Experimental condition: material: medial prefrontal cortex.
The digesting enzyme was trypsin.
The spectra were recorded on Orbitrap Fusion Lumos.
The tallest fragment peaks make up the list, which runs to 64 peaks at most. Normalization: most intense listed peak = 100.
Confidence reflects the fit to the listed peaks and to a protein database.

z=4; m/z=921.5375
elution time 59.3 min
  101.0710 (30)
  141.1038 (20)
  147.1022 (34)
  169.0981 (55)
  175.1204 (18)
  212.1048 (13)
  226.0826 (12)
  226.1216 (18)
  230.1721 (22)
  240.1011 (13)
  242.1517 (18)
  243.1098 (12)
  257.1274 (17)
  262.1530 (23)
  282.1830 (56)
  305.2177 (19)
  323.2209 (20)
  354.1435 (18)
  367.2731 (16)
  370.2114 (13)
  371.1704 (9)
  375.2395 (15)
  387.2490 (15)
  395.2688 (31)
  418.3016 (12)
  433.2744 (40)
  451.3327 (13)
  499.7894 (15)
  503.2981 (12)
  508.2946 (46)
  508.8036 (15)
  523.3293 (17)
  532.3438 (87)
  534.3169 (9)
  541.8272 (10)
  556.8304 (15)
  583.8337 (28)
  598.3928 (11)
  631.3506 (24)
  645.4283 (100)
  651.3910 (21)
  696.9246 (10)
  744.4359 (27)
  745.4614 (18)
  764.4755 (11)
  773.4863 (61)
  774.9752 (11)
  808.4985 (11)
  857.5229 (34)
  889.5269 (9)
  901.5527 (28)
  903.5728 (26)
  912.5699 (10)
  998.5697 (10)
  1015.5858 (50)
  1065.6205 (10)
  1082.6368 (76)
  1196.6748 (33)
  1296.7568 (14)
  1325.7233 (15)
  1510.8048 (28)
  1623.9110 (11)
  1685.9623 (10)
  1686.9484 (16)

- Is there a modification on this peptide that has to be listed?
  Yes (a TMTpro tag on the N-terminus).

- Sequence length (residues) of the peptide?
  30 residues in total.

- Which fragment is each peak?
  645.4283 -> b3, 532.3438 -> b2, 1082.6368 -> y9, 773.4863 -> b4, 282.1830 -> internal PAL, 169.0981 -> internal PA, 1015.5858 -> b6, 433.2744 -> b1, 857.5229 -> y7, 1196.6748 -> y10, 395.2688 -> internal PALL, 101.0710 -> immonium Q, 1510.8048 -> y13, 901.5527 -> b5, 744.4359 -> y6, 631.3506 -> y5, 262.1530 -> y2, 141.1038 -> internal PA-CO, 305.2177 -> cleaved tag, 175.1204 -> y1, 226.1216 -> internal PQ, 242.1517 -> internal IQ, 523.3293 -> internal PALLQ, 257.1274 -> internal QQ, 375.2395 -> y3, 1325.7233 -> y11, 1296.7568 -> b9, 212.1048 -> internal NP, 370.2114 -> internal IQQ, 503.2981 -> y4, 243.1098 -> internal QN, 1623.9110 -> y14, 998.5697 -> b6-NH3, 1065.6205 -> y9-NH3, 541.8272 -> y9^2+, 371.1704 -> internal QQN

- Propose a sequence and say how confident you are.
  [+304.2071]-QVIQQNPALLPALLQQLGQENPQLLQQISR
Assignment confidence: probable, 90%